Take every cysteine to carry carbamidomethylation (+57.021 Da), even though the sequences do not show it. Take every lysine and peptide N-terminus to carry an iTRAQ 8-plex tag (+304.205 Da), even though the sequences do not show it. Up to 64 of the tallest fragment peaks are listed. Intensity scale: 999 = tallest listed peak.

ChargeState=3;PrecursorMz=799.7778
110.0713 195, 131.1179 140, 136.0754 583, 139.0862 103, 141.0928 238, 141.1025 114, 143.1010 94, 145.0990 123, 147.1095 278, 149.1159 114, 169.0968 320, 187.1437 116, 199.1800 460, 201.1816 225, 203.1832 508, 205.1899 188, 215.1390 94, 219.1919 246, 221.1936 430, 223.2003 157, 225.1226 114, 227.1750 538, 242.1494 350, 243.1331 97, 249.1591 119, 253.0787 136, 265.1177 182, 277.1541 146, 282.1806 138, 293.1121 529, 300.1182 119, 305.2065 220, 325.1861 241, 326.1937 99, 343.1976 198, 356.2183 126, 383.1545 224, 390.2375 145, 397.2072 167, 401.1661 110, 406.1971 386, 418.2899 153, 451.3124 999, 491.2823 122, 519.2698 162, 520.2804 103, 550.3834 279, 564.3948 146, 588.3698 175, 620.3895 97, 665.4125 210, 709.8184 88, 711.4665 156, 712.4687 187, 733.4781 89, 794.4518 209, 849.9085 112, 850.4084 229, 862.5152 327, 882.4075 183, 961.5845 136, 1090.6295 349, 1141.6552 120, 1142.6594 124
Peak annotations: 451.3124: y1, 550.3834: y2, 620.3895: b3, 665.4125: y3, 733.4781: b4, 794.4518: y4, 862.5152: b5, 961.5845: b6, 1090.6295: b7
Leading candidate: TITLEVEPSDTIEN(+0.98)VK
How sure: confident, 99%
Other candidates: n/a
Error: -1.3 ppm | Bonds covered: 9 of 15

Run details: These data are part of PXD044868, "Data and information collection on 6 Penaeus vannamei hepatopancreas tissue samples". The biological material was derived from Penaeus vannamei. Sample details: material: hepatopancreas; treatment: white spot syndrome virus infection; time: 12 h post infection. enzyme=trypsin. For these measurements the instrument was Q Exactive HF.